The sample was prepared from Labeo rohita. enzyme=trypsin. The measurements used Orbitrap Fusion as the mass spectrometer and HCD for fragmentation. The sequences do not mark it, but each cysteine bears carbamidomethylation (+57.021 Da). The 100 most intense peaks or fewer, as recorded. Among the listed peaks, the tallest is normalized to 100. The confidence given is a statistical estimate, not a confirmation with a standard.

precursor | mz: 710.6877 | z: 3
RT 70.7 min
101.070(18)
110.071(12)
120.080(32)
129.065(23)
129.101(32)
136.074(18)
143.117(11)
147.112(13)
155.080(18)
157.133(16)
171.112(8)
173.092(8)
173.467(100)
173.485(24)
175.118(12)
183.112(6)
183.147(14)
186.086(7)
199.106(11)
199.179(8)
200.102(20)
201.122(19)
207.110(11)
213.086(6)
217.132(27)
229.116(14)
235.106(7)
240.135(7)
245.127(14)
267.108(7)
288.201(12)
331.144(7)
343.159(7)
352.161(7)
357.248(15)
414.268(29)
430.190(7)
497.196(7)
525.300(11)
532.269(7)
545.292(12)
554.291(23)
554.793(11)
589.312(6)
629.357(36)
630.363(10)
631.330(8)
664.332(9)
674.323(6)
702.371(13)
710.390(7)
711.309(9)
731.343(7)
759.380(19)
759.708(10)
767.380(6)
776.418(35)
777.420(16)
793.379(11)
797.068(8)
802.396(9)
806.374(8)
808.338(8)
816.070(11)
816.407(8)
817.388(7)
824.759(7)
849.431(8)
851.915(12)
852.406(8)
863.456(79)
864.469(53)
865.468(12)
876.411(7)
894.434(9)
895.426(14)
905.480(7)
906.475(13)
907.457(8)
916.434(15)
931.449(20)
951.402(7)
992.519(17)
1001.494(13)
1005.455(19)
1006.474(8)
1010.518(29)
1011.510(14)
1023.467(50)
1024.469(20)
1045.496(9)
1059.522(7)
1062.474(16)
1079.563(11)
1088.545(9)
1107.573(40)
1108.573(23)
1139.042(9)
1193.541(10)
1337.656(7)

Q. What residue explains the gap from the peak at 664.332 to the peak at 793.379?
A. They sit 129.047 apart, and that matches glutamate (E) (residue mass 129.043).

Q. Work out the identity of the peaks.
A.
ion	m/z
y1+ +K	147.112
y3+ +PL	357.248
y4+ +G	414.268
y6+ +SQ	629.357
y7+ +F	776.418
y8+ +S	863.456
y9+ +F	1010.518
y10+ +P	1107.573
y10++	554.291
y12+ +TE	1337.656
y14++ +HE	802.396
y15++ +V	851.915
y18++ +ALD	1001.494
b2+ +GA	129.065
b3+ +A	200.102
b7+	664.332
b8+ +E	793.379
b9+ +T	894.434
b10+ +E	1023.467
y1-H2O+	129.101
y5-NH3+	525.300
y9-H2O+	992.519
y10-H2O++	545.292
b9-H2O+	876.411
b10-H2O+	1005.455
a2+	101.070
internal GP	155.080
internal QG	186.086
internal LD-CO	201.122
internal FS-CO	207.110
internal PF-CO	217.132
internal LD	229.116
internal FS	235.106
internal PF	245.127
internal HE	267.108
internal DVH	352.161
internal HETE	497.196
immonium H	110.071
immonium F	120.080
y10++ 13C	554.793
y6+ 13C	630.363
y7+ 13C	777.420
b10+ 13C	1024.469
y10+ 13C	1108.573

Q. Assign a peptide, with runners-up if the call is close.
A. GAALDVHETEPFSFSQGPLK (99%)

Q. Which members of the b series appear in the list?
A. b2, b3, b7, b8, b9 and b10.

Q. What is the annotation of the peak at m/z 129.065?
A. The ion at m/z 129.065 is b2+, corresponding to the first 2 residues (GA), charge 1+.